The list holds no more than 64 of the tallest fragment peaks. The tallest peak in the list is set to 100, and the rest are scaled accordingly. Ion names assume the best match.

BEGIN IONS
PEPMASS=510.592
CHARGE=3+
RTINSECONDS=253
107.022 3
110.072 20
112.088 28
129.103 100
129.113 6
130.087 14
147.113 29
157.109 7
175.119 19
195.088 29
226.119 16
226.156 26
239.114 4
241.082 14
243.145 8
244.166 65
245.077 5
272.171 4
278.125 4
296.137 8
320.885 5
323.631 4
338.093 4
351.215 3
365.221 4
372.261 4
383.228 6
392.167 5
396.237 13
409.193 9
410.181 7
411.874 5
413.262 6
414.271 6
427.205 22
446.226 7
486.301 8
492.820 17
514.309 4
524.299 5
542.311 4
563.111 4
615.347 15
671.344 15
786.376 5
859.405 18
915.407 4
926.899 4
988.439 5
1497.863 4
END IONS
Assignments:
m/z 147.113: y1 +K
m/z 244.166: y2 +P
m/z 372.261: y3 +K
m/z 486.301: y4 +N
m/z 615.347: y5 +E
m/z 859.405: y7 +DE
m/z 988.439: y8 +E
m/z 413.262: b3 +RKQ
m/z 542.311: b4 +E
m/z 671.344: b5 +E
m/z 786.376: b6 +D
m/z 915.407: b7 +E
m/z 129.103: y1-H2O
m/z 130.087: y1-NH3
m/z 226.156: y2-H2O
m/z 396.237: b3-NH3
m/z 524.299: b4-H2O
m/z 129.113: a1
m/z 514.309: a4
m/z 112.088: R-NH3 immonium
Peptide matches:
1. RKQEEDEENKPK	99%
Modifications: none
Chemical formula: C62H104N20O25
Theoretical neutral mass: 1528.7481 Da
Explained intensity: 59%
Bonds covered: 9 of 11
Species: Homo sapiens

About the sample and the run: Sample: Homo sapiens. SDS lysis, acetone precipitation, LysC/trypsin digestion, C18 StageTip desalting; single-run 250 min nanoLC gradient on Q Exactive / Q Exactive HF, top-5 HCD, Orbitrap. Conditions of this sample: material: cell line; strain: OVCAR3. The proteins were cleaved with trypsin. Fragmentation was carried out by HCD.